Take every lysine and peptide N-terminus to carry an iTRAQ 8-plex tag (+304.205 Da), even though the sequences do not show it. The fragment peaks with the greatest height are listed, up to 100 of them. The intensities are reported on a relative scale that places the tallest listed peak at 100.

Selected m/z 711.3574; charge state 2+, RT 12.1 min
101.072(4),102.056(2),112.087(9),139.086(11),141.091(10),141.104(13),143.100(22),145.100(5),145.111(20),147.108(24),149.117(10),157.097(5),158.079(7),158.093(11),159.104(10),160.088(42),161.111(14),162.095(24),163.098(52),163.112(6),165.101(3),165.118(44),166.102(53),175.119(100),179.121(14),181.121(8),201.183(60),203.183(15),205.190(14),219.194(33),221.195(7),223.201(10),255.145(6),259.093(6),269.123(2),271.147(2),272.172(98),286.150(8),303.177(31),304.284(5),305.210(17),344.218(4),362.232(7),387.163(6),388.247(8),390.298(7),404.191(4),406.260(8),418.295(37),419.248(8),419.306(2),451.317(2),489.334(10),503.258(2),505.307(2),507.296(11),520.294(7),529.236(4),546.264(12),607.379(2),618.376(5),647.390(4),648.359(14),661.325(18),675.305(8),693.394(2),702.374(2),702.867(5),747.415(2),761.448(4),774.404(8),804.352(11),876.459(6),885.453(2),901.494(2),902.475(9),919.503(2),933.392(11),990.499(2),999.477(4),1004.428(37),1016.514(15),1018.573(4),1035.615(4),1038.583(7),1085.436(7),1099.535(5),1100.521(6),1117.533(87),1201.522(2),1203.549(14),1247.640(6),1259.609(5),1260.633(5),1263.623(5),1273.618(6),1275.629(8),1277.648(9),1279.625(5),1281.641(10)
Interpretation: LAEEENEQR [90%]
Mods: only the fixed ones | Formula: C51[13C]7H96N17[15N]O23 | Calculated mass: 1420.7101 Da | Intensity explained: 25% | Cleavages seen: 8 of 8 | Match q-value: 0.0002
What each peak is:
101.072: imm(Q)
102.056: imm(E)
112.087: imm(R-NH3)
158.093: y1-NH3
175.119: y1
286.150: y2-NH3
303.177: y2
305.210: intact tag
390.298: a1
418.295: b1
489.334: b2
529.236: y4-NH3
546.264: y4
618.376: b3
675.305: y5
747.415: b4
804.352: y6
876.459: b5
933.392: y7
990.499: b6
1004.428: y8
Probable co-eluting peptide: TNQIGTVNDR [z=2] - y3 404.191, y4 503.258, b3 648.359, y6 661.325, b4 761.448, y9 1016.514

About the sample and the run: Organism: Acanthochromis polyacanthus. The sample: material: whole brain; time: juvenile, 5 weeks old; extract: protein, tryptic peptides, SCX fractionated; mixed channels: control and elevated CO2 (short-term, long-term, inter-generational) for sensitive and tolerant parental phenotypes. Protease for the digest: trypsin. Instrument of acquisition: Q Exactive HF.